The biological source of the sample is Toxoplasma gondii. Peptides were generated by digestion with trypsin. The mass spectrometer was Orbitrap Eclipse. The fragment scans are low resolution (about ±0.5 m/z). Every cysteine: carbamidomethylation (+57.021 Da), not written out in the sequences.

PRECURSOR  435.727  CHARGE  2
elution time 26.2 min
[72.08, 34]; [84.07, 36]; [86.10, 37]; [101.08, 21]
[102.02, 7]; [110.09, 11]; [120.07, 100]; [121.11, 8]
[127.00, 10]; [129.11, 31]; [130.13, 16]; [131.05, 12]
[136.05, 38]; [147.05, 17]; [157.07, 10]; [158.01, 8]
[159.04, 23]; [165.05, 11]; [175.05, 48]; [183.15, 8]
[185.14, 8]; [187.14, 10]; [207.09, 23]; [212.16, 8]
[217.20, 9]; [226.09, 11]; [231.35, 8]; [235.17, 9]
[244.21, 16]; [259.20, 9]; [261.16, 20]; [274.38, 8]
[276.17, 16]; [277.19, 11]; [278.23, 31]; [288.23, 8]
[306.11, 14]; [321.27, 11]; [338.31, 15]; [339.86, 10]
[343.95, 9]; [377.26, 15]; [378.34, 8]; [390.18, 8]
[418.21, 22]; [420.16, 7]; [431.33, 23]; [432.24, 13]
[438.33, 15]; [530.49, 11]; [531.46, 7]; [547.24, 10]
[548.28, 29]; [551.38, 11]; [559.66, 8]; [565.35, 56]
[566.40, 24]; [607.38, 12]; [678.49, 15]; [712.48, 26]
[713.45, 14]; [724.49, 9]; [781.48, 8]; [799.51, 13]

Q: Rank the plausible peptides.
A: ASFQVYR
Reliability: firm

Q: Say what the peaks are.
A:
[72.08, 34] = imm(V); [84.07, 36] = n/a; [86.10, 37] = n/a; [101.08, 21] = n/a
[102.02, 7] = n/a; [110.09, 11] = n/a; [120.07, 100] = imm(F); [121.11, 8] = n/a
[127.00, 10] = n/a; [129.11, 31] = n/a; [130.13, 16] = n/a; [131.05, 12] = n/a
[136.05, 38] = imm(Y); [147.05, 17] = n/a; [157.07, 10] = y1-H2O; [158.01, 8] = n/a
[159.04, 23] = b2; [165.05, 11] = n/a; [175.05, 48] = y1; [183.15, 8] = n/a
[185.14, 8] = n/a; [187.14, 10] = n/a; [207.09, 23] = n/a; [212.16, 8] = n/a
[217.20, 9] = n/a; [226.09, 11] = n/a; [231.35, 8] = n/a; [235.17, 9] = n/a
[244.21, 16] = n/a; [259.20, 9] = n/a; [261.16, 20] = n/a; [274.38, 8] = n/a
[276.17, 16] = n/a; [277.19, 11] = n/a; [278.23, 31] = a3; [288.23, 8] = b3-H2O
[306.11, 14] = b3; [321.27, 11] = n/a; [338.31, 15] = y2; [339.86, 10] = n/a
[343.95, 9] = n/a; [377.26, 15] = n/a; [378.34, 8] = n/a; [390.18, 8] = n/a
[418.21, 22] = n/a; [420.16, 7] = y3-NH3; [431.33, 23] = n/a; [432.24, 13] = n/a
[438.33, 15] = n/a; [530.49, 11] = n/a; [531.46, 7] = n/a; [547.24, 10] = n/a
[548.28, 29] = y4-NH3; [551.38, 11] = n/a; [559.66, 8] = n/a; [565.35, 56] = y4
[566.40, 24] = y4 M+1; [607.38, 12] = n/a; [678.49, 15] = n/a; [712.48, 26] = y5
[713.45, 14] = y5 M+1; [724.49, 9] = n/a; [781.48, 8] = y6-H2O; [799.51, 13] = y6

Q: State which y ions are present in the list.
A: y1, y2, y4, y5 and y6.